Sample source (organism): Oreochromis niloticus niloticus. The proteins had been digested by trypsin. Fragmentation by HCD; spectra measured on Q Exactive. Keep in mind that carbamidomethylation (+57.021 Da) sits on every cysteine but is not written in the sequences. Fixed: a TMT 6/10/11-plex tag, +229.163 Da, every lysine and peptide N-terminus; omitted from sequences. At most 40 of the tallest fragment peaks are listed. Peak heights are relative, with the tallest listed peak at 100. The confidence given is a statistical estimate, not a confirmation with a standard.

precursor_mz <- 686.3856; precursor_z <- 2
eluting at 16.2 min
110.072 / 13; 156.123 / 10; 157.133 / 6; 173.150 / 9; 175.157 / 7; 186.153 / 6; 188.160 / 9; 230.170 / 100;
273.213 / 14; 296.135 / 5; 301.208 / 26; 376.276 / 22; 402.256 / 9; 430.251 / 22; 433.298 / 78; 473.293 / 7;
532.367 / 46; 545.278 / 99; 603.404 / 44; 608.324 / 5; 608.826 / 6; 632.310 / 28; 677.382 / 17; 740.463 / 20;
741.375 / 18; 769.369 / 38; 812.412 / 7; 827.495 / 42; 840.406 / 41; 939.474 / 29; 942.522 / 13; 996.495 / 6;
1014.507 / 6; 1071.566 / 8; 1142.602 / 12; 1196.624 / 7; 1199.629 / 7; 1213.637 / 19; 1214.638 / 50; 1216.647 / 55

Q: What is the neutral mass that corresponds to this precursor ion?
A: The m/z less the proton mass (1.00728), all multiplied by 2, is 1370.757 Da.

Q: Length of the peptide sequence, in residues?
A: 9 residues.

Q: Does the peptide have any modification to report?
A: No, nothing to report.

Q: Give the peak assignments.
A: y_1 +K 376.276, y_2 +G 433.298, y_3 +V 532.367, y_4 +A 603.404, y_5 +H 740.463, y_6 +S 827.495, y_7 +D 942.522, y_8 +E 1071.566, b_1 +A 301.208, b_2 +E 430.251, b_3 +D 545.278, b_4 +S 632.310, b_5 +H 769.369, b_6 +A 840.406, b_7 +V 939.474, b_8 +G 996.495, a_1 273.213, a_2 402.256, a_5 741.375, a_6 812.412, prec-H2O++ 677.382, int. SHA 296.135, imm(H) 110.072, intact tag 230.170

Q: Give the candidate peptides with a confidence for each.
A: AEDSHAVGK 0.99

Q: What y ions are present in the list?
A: y1, y2, y3, y4, y5, y6, y7 and y8.

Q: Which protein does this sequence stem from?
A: Lamin B2 (LMNB2, A0A669DUM8), residues 186 to 194.

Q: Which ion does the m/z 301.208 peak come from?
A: Ion b_1 is the peak at m/z 301.208: the first residue (A), charge 1+.